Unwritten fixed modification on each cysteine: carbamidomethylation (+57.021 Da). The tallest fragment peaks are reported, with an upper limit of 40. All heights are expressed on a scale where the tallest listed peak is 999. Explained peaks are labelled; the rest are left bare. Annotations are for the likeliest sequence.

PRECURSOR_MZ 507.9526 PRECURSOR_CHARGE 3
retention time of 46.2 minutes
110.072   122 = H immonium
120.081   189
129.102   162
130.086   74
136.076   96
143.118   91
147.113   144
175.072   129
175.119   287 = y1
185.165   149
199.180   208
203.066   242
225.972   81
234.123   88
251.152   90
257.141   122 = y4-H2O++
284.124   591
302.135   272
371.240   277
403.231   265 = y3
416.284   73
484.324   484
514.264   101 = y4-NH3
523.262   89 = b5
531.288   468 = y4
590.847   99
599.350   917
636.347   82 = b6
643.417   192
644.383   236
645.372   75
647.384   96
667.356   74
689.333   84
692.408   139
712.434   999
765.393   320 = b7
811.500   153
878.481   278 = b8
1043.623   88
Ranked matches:
1. LNSHALELLQLDR	near certain
Modified residues: none; Formula: C66H112N20O21; Calculated mass: 1520.8311 Da; Share of listed intensity explained: 24%; Backbone bonds with an ion: 7 of 12; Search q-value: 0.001
Likely also present: DSVLDLPVR [z=2] - b2 203.07, b3 302.14, y3 371.24, y4 484.32, y5 599.35, y6 712.43, y7 811.50

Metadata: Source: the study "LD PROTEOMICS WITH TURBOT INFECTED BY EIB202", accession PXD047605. Biological source: Scophthalmus maximus. Cleaved with trypsin. The fragmentation method was HCD, and the measurements were made on Q Exactive HF.